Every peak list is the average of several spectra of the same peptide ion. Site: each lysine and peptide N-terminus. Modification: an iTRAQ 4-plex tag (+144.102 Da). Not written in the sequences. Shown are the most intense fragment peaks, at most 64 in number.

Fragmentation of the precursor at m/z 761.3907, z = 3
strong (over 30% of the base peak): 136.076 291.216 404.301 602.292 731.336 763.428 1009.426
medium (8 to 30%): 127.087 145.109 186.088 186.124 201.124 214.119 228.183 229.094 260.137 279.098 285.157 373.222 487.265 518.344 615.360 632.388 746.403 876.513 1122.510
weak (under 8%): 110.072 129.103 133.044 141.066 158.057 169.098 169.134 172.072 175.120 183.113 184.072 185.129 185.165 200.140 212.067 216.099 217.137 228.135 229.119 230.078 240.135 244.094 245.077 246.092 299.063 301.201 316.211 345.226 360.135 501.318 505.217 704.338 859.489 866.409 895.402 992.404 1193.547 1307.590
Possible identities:
1) DINDEYDLANVIMNNLK (very strong, 99%)
Chemical formula: C93[13C]6H160N24[15N]2O33S
Explained intensity: 83%
Backbone bonds with an ion: 15 of 16
Explained peaks: 136.076: Imm-Y, 145.109: whole tag, 185.129: int LA, 186.088: int AN, 186.124: int NV-CO, 200.140: int IN-CO, 201.124: int DL-CO, 214.119: int NV, 228.135: int IN, 229.094: int NN, 229.119: int DL, 230.078: int ND, 245.077: int DE, 246.092: int MN, 260.137: b1, 279.098: int YD, 285.157: int ANV, 291.216: y1, 345.226: a2, 360.135: int MNN, 373.222: b2, 404.301: y2, 487.265: b3, 501.318: y3-NH3, 518.344: y3, 602.292: b4, 615.360: y4-NH3, 632.388: y4, 731.336: b5, 746.403: y5-NH3, 763.428: y5, 859.489: y6-NH3, 876.513: y6, 992.404: b7-NH3, 1009.426: b7, 1122.510: b8, 1193.547: b9, 1307.590: b10

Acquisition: The sample derives from Plasmodium falciparum. Fragmented by HCD.